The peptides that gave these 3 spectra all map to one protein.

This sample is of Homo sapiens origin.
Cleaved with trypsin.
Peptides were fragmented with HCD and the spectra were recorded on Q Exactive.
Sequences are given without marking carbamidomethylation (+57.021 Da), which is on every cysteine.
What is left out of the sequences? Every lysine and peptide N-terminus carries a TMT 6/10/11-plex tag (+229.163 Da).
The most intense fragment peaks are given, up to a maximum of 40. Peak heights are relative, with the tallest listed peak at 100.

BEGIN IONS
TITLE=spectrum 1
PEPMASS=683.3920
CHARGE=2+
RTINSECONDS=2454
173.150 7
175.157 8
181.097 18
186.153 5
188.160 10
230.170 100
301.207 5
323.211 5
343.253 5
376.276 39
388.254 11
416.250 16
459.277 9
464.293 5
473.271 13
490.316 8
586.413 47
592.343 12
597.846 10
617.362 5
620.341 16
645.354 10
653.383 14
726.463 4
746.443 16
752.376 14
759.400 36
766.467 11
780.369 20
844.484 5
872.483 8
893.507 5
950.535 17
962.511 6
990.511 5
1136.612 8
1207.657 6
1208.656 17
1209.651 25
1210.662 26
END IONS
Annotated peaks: 230.170 [tag ion], 586.413 [y3], 376.276 [y1], 780.369 [b4], 950.535 [y6], 746.443 [y4], 620.341 [b3], 416.250 [b1], 752.376 [a4], 473.271 [b2], 592.343 [a3], 388.254 [a1], 962.511 [a6], 893.507 [y5], 990.511 [b6]
Best match: WGFCPIK
How sure: near certain, 99%

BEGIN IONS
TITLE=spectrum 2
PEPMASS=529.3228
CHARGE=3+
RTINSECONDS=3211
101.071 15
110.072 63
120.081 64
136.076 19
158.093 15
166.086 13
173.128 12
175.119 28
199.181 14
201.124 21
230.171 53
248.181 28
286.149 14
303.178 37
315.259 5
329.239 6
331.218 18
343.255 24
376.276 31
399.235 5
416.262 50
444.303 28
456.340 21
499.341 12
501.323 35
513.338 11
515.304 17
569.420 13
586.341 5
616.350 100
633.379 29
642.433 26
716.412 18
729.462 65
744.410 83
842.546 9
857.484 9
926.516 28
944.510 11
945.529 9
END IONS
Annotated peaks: 616.350 [b4], 744.410 [b5], 729.462 [y7], 230.171 [tag ion], 416.262 [y4], 303.178 [y3], 501.323 [b3], 444.303 [b2], 175.119 [y1], 926.516 [b7-H2O], 642.433 [y6], 201.124 [int LS], 716.412 [a5], 331.218 [b1], 158.093 [y1-NH3], 101.071 [imm(Q)], 286.149 [y3-NH3], 173.128 [int LS-CO], 842.546 [y8], 399.235 [y4-NH3]
Best match: TLGDQLSLLLGAR
How sure: near certain, 99%

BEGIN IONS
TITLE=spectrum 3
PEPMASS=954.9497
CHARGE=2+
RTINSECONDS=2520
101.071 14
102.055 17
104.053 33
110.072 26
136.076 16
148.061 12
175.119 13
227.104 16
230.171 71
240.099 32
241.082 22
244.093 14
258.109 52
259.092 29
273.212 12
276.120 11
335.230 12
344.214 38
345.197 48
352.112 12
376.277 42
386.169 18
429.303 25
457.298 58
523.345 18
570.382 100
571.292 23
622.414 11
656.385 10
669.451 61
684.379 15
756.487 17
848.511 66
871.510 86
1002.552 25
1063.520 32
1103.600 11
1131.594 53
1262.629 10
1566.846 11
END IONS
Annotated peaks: 570.382 [b3], 871.510 [b6], 230.171 [tag ion], 669.451 [b4], 457.298 [b2], 1131.594 [b8], 258.109 [y2-H2O], 344.214 [b1], 104.053 [imm(M)], 259.092 [y2-NH3], 1002.552 [b7], 429.303 [a2], 386.169 [y3-H2O], 102.055 [imm(E)], 756.487 [b5], 101.071 [imm(Q)], 244.093 [int NE], 148.061 [y1], 276.120 [y2], 1103.600 [a8], 1262.629 [b9]
Best match: NILVSDMEMNEQQE
How sure: near certain, 99%

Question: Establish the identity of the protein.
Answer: C-type mannose receptor 2 (MRC2, Q9UBG0).

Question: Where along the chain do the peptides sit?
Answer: TLGDQLSLLLGAR (125-137), WGFCPIK (225-231), NILVSDMEMNEQQE (1466-1479).

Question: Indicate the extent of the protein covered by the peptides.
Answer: 34/1479 residues (2%).